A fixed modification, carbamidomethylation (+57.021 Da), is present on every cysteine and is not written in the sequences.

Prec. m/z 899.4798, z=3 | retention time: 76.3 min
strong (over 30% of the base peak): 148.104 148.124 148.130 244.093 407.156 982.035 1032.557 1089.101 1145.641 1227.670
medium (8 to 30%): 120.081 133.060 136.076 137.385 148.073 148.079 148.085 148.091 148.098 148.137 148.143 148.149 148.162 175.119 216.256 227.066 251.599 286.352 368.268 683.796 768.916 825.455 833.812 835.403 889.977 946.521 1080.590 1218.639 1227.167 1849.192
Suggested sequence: DQYLLTALELHTELLESGRELPR
Match confidence: high
Runners-up: none close
Modified residues: none
Formula: C119H194N32O39
Monoisotopic mass: 2695.4181 Da
Precursor mass error: -0.2 ppm
Intensity explained: 56%
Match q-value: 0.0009
Taxon: Homo sapiens
Residues the ladder does not order: D1-Q2, H11-P22
Annotated peaks:
imm Y	136.076
y1	175.119
b2-NH3	227.066
b2	244.093
b3	407.156
y13++	768.916
y14++	825.455
y15++	889.977
y16++	946.521
y17++	982.035
y18++	1032.557
y19-NH3++	1080.590
y19++	1089.101
y20++	1145.641
y21++	1227.167
y21++ M+1	1227.670

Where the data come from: This one is from Homo sapiens. Structural study of the dynactin complex combining cryo-EM with crosslinking mass spectrometry to build models of the shoulder and pointed end. Purified dynactin was crosslinked with BS3, digested, and crosslinked peptides were enriched by strong cation exchange and size exclusion chromatography fractionation before LC-MS/MS; crosslinks support subunit assignment. The sample: run type: fraction series; material: purified dynactin complex from brain; treatment: BS3 crosslinking; dose: 1.5 mM BS3; time: 2 hours crosslinking at 4 °C; extract: strong cation exchange crosslink enrichment; fraction: SCX fractions 22-23. Proteins were cut into peptides with trypsin. The data come from Orbitrap Fusion Lumos.